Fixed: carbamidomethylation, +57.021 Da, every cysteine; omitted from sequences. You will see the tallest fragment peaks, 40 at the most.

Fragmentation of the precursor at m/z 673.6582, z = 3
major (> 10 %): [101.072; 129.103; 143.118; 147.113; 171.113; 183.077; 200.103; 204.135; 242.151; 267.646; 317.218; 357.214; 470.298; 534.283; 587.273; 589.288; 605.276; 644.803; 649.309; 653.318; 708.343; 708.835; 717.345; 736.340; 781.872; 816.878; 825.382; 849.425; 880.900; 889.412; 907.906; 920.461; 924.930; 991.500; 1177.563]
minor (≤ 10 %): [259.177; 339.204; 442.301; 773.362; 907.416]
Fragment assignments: {"147.113": "y1 +K", "534.283": "y4 +ARC", "267.646": "y4++", "649.309": "y5 +D", "736.340": "y6 +S", "849.425": "y7 +L", "920.461": "y8 +A", "991.500": "y9 +A", "1177.563": "y11 +GE", "589.288": "y11++", "653.318": "y12++ +Q", "717.345": "y13++ +Q", "781.872": "y14++ +E", "825.382": "y15++ +S", "889.412": "y16++ +Q", "924.930": "y17++ +A", "171.113": "b2 +AV", "242.151": "b3 +A", "129.103": "y1-H2O", "644.803": "y12-NH3++", "708.343": "y13-H2O++", "708.835": "y13-NH3++", "880.900": "y16-NH3++", "143.118": "a2", "200.103": "int AQ", "101.072": "immonium Q"}
Likeliest peptide: AVAQSEQQGEAALSDARCK (prob. 0.99)
Modifications: only the fixed ones
Monoisotopic mass: 2017.9487 Da
Backbone bonds with an ion: 14 of 18
Order not fixed by the main ion series: A1-V2, G9-E10, A16-C18

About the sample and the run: This one is from Homo sapiens. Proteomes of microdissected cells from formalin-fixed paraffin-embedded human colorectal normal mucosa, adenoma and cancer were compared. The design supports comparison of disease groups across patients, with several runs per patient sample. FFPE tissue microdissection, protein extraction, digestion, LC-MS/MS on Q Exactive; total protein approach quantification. Recorded for this sample: material: colorectal tissue, microdissected cells (FFPE); clinical group: cancer. Ions fragmented via HCD.